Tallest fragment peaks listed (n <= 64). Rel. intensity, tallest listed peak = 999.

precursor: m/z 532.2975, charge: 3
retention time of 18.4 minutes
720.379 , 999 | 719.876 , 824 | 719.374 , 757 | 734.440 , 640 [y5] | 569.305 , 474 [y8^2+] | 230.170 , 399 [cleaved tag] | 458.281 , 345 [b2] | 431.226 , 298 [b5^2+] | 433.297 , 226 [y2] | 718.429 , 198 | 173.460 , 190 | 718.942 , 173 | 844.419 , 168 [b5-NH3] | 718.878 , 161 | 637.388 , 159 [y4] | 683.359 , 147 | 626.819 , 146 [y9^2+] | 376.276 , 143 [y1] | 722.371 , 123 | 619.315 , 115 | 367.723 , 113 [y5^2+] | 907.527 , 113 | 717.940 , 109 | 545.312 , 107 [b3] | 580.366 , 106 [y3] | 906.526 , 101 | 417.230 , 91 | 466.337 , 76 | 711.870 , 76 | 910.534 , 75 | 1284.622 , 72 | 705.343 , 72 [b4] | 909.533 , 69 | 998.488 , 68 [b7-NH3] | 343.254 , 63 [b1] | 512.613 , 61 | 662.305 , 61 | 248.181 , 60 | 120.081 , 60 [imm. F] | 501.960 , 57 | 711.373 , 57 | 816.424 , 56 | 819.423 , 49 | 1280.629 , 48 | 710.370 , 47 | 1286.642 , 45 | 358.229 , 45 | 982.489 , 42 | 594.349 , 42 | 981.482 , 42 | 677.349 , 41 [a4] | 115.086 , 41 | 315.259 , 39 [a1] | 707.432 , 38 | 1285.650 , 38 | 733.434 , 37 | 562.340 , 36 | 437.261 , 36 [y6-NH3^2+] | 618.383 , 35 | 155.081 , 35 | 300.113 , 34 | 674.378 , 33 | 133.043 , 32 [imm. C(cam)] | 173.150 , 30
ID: (+229.16)-LDSC(+57.02)RPGFGK(+229.16)
Reliability: very high
Other candidates: none in contention
PTMs: a TMT 6/10/11-plex tag on the N-terminus, carbamidomethylation on C4 and a TMT 6/10/11-plex tag on K10
Chemical formula: C64[13C]8H117N17[15N]2O19S
Monoisotopic mass: 1593.8703 Da
Share of listed intensity explained: 40%
Precursor neutral mass: 1593.871 Da

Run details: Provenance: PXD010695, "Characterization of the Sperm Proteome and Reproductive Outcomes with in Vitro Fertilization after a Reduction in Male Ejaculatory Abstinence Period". Taxonomy: Homo sapiens. Sample conditions: material: sperm from semen; clinical group: normal. The digest was prepared with trypsin. Spectra were recorded on Orbitrap Fusion using HCD fragmentation.